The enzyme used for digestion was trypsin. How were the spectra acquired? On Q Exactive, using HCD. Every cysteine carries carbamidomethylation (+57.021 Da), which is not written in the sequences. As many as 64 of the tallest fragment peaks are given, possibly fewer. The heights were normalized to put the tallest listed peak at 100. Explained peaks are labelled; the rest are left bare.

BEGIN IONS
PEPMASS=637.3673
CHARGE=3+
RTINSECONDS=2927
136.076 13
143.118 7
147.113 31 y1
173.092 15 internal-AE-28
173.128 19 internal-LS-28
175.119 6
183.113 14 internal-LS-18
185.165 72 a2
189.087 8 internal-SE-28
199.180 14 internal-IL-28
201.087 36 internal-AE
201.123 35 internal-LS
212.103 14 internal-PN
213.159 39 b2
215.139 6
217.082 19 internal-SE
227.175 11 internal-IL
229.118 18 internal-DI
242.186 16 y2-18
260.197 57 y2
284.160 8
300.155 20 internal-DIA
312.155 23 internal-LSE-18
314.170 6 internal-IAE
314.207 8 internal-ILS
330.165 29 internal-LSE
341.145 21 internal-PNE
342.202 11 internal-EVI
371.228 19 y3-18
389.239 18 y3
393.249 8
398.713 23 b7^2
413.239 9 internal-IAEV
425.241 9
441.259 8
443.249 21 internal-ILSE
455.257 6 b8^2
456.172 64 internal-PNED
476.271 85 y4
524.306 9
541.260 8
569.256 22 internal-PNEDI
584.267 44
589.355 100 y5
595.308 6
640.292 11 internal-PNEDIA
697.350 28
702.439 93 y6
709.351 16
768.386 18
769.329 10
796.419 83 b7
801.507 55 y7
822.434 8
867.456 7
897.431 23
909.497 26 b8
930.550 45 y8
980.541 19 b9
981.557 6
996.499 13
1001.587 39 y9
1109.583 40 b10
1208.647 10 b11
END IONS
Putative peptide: VIKPNEDIAEVILSELK
ID confidence: 99%
Molecular formula: C86H148N20O28
Calculated mass: 1909.0772 Da
Bond coverage: 11 of 16
Protein match: 4-hydroxy-3-methylbut-2-en-1-yl diphosphate synthase (flavodoxin) (ispG, B5Y8J6)
Residues: 333-349
Neutral mass: 1909.080 Da